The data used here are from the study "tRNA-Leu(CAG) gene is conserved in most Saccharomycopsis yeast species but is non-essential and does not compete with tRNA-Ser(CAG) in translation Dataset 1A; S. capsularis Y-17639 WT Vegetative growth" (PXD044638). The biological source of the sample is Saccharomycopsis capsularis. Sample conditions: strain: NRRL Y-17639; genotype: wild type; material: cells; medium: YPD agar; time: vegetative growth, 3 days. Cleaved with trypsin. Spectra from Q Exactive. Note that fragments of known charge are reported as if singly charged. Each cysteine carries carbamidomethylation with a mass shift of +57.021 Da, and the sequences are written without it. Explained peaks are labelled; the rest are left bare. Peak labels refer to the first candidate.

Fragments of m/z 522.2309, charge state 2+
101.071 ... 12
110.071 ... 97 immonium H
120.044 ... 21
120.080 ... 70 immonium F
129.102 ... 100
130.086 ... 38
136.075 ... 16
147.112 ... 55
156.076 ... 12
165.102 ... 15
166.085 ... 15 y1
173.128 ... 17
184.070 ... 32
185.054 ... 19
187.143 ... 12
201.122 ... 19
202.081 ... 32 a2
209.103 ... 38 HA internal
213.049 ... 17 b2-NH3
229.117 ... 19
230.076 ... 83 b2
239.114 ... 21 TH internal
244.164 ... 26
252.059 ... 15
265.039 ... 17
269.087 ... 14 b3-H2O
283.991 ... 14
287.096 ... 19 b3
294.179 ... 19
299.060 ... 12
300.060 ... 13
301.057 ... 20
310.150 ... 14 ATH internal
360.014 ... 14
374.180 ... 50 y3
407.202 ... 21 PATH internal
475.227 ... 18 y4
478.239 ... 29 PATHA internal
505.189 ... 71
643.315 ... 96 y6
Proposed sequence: NDGNPATHAF
Assignment confidence: 99%
Chemical formula: C44H62N14O16; Cleavages seen: 6 of 9; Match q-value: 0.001; Order not shown by the fragments: N1-D2, P5-A6, H8-A9